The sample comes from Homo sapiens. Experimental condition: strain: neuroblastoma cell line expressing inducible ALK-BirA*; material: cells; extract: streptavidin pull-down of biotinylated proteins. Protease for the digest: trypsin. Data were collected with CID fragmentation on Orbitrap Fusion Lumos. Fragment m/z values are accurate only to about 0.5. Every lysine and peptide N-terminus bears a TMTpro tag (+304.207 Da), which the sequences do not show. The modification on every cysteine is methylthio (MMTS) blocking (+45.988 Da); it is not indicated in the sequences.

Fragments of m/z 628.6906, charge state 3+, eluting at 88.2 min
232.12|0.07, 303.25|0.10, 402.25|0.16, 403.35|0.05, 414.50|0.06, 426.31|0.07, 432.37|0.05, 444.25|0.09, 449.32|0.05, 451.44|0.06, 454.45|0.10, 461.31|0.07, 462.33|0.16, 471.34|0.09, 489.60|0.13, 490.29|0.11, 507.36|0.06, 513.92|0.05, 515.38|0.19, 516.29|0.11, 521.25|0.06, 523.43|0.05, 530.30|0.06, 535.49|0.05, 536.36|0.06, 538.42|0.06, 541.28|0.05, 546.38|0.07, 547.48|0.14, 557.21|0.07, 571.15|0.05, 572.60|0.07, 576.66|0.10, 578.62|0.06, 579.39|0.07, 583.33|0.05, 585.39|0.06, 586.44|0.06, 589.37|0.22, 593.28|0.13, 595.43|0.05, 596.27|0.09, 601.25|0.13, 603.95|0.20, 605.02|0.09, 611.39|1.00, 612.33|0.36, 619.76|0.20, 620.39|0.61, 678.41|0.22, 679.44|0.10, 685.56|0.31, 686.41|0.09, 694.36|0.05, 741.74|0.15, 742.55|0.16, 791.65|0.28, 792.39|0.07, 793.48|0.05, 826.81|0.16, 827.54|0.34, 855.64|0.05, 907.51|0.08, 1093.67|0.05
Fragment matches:
232.12: y2
303.25: y3
402.25: y4
403.35: y4 13C
489.60: y9²⁺
515.38: y5
546.38: y10²⁺
547.48: b2 or b7²⁺
596.27: y11²⁺
603.95: b8²⁺
678.41: y6
679.44: y6 13C
685.56: b9²⁺
694.36: b3
791.65: b11²⁺ or y7
855.64: b13²⁺
907.51: b5
1093.67: b7
Peptide candidates: {"ELFVNADLYIVAGR": 0.99}
PTMs: only the fixed ones
Elemental formula: C81[13C]7H139N19[15N]2O24
Theoretical neutral mass: 1883.0477 Da
Precursor error: +1.2 ppm
Share of listed intensity explained: 29%
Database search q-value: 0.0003
Protein: ATP-binding cassette sub-family F member 1 (ABCF1, Q8NE71)
Location: 317-330
Taxon: Homo sapiens
Neutral mass: 1883.050 Da